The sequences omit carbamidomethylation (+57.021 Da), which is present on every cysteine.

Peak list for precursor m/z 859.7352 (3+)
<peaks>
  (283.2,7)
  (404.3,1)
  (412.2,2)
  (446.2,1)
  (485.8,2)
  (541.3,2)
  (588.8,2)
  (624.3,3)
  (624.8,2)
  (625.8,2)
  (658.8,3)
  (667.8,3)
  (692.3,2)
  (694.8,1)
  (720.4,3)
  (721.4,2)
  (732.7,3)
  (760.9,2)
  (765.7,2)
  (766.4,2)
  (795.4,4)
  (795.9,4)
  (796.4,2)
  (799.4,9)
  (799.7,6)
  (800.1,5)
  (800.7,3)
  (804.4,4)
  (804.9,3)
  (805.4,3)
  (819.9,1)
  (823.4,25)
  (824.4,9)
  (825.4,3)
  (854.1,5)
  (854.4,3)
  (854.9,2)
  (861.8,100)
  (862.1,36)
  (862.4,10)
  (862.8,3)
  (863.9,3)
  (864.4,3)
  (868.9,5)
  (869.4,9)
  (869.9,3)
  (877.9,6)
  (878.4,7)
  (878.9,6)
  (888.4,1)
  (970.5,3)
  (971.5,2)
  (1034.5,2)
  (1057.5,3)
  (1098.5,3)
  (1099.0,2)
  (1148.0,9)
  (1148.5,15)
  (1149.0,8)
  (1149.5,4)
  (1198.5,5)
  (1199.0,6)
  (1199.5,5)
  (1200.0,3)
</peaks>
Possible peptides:
1) KQFTQSPETEASADSFPDTKVTY | 0.99
Molecular formula: C113H169N27O42
Theoretical neutral mass: 2576.1918 Da
Matched intensity: 25%
Backbone bonds with an ion: 10 of 22
Organism: Homo sapiens
Neutral mass: 2576.184 Da
Fragment matches: 283.2 y2, 412.2 y7²⁺, 588.8 b10²⁺, 624.3 b11²⁺, 667.8 b12²⁺, 720.4 b6, 760.9 b14²⁺, 799.4 b7-H2O or b22³⁺, 804.4 b15²⁺, 823.4 y7, 824.4 y7 M+1, 877.9 b16²⁺, 970.5 y8, 1057.5 y9, 1098.5 b20²⁺, 1148.0 b21²⁺, 1198.5 b22²⁺

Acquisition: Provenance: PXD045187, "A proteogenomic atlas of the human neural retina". The sample analysed here came from Homo sapiens. Sample conditions: material: neural retina; clinical group: healthy (no visual impairment). The protease used was chymotrypsin. MS/MS acquired on timsTOF Pro 2. Expect fragment mass errors of up to 0.5 m/z.